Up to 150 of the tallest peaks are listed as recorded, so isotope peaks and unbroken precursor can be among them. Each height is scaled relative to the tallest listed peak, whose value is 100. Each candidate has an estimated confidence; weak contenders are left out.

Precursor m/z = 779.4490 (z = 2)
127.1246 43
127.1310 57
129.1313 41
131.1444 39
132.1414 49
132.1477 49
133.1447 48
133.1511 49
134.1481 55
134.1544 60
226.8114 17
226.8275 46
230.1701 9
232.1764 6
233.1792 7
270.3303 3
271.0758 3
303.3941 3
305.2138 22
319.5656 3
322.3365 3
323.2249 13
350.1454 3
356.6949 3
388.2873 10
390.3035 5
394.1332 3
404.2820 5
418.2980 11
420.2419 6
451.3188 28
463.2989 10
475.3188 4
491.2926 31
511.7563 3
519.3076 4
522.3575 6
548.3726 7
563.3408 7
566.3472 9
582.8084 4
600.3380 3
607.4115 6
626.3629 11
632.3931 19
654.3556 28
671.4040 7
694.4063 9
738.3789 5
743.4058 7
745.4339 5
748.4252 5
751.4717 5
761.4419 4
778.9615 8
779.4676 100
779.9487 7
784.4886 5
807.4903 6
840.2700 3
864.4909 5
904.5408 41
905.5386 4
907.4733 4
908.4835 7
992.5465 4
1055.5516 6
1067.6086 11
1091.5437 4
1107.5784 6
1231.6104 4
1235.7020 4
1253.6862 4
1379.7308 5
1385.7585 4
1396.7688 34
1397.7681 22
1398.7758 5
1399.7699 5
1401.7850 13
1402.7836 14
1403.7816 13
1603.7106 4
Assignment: [TMTpro]-WYPIQDK[TMTpro]
Confidence in the match: 99%
Modified residues: a TMTpro tag on the N-terminus and a TMTpro tag on K7; Chemical formula: C62[13C]14H114N12[15N]4O18; Matched intensity: 57%; Bond coverage: 6 of 6; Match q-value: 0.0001; Neutral mass: 1556.883 Da; Order taken from the database: none
Peak identities:
reporter ion 127.1246
reporter ion 127.1310
reporter ion 129.1313
reporter ion 131.1444
reporter ion 132.1414
reporter ion 132.1477
reporter ion 133.1447
reporter ion 133.1511
reporter ion 134.1481
reporter ion 134.1544
tag ion 305.2138
y1 451.3188
a1 463.2989
b1 491.2926
y2 566.3472
a2 626.3629
b2 654.3556
y3 694.4063
y4 807.4903
b4 864.4909
y5 904.5408
y5 isotope 905.5386
b5 992.5465
y6 1067.6086
b6 1107.5784

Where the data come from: Taxon: Bdellovibrio bacteriovorus HD100. The sample: strain: HD100 and K-12 MG1655; material: cell pellet; genotype: wild type; medium: Ca/HEPES buffer. Digestion was done with trypsin. The spectra were recorded on Orbitrap Fusion Lumos.